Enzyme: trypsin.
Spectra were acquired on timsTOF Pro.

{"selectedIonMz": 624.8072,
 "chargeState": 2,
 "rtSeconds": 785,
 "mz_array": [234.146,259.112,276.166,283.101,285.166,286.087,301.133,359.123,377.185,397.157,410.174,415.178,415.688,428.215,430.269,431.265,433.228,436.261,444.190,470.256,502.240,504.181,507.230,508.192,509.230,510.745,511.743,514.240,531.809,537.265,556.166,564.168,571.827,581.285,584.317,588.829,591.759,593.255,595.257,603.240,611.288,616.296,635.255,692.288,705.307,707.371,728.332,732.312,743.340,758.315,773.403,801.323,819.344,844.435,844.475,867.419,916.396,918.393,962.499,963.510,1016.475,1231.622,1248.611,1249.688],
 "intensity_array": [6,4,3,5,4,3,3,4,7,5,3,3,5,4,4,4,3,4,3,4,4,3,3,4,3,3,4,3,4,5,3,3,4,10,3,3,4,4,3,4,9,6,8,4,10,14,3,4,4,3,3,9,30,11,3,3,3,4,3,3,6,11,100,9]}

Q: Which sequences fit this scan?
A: SPGYHYNPVSK
Confidence in the match: firm, 99%
Alternative assignments: n/a

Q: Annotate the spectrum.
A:
- y(2), 234.146
- b(7) 2+, 410.174
- y(4), 430.269
- y(10) 2+, 581.285
- precursor-NH3 2+, 616.296
- b(6), 705.307
- y(6), 707.371
- internal-PGYHYN, 732.312
- b(7)-H2O, 801.323
- b(7), 819.344
- y(7), 844.435
- b(8), 916.396
- precursor, 1248.611

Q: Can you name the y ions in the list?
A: y2, y4, y6, y7 and y10.

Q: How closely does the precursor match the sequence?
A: The deviation from the calculated m/z of 624.8040 is +5.1 ppm.

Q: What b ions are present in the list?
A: b6, b7 and b8.

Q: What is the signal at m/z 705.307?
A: The peak at m/z 705.307 is the ion b(6), which here means the first 6 residues (SPGYHY), charge 1+.